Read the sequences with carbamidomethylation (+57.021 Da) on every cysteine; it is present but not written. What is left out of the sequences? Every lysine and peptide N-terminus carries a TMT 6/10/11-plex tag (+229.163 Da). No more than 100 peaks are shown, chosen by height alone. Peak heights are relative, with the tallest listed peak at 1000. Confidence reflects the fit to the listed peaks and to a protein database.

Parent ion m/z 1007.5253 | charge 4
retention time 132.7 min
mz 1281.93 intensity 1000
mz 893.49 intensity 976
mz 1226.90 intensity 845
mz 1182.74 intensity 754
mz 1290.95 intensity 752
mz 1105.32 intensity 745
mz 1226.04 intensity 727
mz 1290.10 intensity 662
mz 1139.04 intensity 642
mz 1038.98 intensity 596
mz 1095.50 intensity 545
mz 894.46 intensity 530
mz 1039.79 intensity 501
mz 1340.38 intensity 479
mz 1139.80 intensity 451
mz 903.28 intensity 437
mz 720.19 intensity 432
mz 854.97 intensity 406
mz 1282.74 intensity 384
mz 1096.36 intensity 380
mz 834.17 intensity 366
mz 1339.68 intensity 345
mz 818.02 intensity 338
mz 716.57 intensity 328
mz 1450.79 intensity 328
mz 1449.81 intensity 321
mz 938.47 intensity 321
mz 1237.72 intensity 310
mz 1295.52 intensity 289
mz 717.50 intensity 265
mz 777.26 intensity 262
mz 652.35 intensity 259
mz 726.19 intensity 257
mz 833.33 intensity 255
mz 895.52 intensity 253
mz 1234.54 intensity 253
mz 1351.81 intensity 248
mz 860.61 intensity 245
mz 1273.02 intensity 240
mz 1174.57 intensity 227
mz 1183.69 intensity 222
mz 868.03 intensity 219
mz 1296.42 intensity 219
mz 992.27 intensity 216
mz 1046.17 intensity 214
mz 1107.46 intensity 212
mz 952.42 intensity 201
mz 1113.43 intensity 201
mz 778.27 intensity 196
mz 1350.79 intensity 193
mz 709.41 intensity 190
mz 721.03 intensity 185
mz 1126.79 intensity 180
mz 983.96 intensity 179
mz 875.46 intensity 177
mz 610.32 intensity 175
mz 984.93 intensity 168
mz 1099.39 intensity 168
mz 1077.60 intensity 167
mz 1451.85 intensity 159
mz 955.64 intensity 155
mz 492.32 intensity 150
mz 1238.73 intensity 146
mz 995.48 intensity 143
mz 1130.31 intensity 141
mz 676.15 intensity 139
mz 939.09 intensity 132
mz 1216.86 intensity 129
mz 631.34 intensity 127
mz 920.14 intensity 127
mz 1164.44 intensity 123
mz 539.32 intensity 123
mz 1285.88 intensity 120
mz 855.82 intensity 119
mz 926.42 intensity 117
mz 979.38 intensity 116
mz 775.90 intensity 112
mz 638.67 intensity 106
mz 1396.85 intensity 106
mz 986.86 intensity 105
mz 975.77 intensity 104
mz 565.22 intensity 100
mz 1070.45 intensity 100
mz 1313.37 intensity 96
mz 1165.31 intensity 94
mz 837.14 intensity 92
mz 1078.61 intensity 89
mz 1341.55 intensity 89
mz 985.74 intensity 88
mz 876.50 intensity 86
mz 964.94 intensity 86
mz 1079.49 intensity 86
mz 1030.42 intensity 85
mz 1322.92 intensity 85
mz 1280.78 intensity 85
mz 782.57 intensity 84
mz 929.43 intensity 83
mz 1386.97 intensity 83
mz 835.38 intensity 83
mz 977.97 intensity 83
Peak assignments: 716.57 [y(6)], 1174.57 [y(8)], 720.19 [y(10)^2], 834.17 [y(12)^2], 1038.98 [y(16)^2], 1095.50 [y(17)^2], 1139.04 [y(18)^2], 1226.04 [y(20)^2], 1290.10 [y(21)^2], 1339.68 [y(22)^2], 492.32 [b(2)], 652.35 [b(3)], 709.41 [b(4)], 893.49 [b(6)], 1077.60 [b(8)], 1449.81 [b(11)], 875.46 [b(6)-H2O], 1237.72 [b(21)^2 or b(9)], 876.50 [b(6)-H2O isotope], 894.46 [b(6) isotope], 1078.61 [b(8) isotope], 1450.79 [b(11) isotope]
Peptide: VYCGPSPSCLVQSSSLSNAHIDYTTKPAIIFR, 99%
Modifications: only the fixed ones; Molecular formula: C173[13C]8H286N44[15N]2O53S2; Backbone bonds with an ion: 15 of 31; From protein: Host cell factor 1 (HCFC1, P51610); Taxon: Homo sapiens; Measured neutral mass: 4026.072 Da

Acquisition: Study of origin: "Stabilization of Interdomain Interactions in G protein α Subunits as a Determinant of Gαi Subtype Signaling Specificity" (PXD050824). The sample comes from Homo sapiens. On-bead tryptic digestion of proximity-labeled proteins, TMT 11-plex labeling, high-pH reversed-phase fractionation into eight fractions; nanoLC C18 50 cm, Orbitrap Fusion with multinotch SPS-MS3 quantitation. The digestion used trypsin. Fragmentation by CID; spectra measured on Orbitrap Fusion. The fragment scans are low resolution (about ±0.5 m/z).